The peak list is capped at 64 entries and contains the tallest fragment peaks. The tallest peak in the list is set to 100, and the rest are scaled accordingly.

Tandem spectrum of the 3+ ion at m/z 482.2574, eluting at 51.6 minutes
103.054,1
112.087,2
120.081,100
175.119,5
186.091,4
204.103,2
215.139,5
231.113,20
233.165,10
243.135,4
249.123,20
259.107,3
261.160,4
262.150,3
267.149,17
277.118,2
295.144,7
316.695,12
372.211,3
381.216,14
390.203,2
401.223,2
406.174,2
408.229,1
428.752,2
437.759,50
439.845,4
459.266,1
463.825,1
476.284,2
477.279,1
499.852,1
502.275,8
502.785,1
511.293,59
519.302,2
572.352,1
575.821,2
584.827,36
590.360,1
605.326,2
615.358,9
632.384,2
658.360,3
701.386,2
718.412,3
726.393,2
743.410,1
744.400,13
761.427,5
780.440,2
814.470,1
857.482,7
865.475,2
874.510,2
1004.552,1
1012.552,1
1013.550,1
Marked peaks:
112.087	imm(R-NH3)
120.081	imm(F)
175.119	y_1+
215.139	internal-LT
233.165	internal-FL-CO
243.135	internal-LE
249.123	a_2+
259.107	b_2-H2O+
261.160	internal-FL
262.150	y_2+
267.149	internal-FF-CO
277.118	b_2+
295.144	internal-FF
316.695	y_5++
372.211	y_6-H2O++
381.216	y_6++
390.203	internal-FLE
401.223	y_3-NH3+
406.174	b_3-H2O+
408.229	internal-FFL
428.752	y_7-H2O++
437.759	y_7++
502.275	y_4-NH3+
502.785	y_8-NH3++
511.293	y_8++
519.302	y_4+
575.821	y_9-H2O++
584.827	y_9++
615.358	y_5-NH3+
632.384	y_5+
658.360	y_10++
743.410	y_6-H2O+
744.400	y_6-NH3+
761.427	y_6+
857.482	y_7-NH3+
874.510	y_7+
1004.552	y_8-NH3+
Top candidate: EFFFLELTRSR - confident
Elemental formula: C68H101N17O18 | Explained intensity: 89% | Backbone bonds with an ion: 9 of 10 | Precursor neutral mass: 1443.750 Da

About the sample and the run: Sample conditions: run type: standard. Fragmentation: HCD. Sample: chemically synthesised peptides.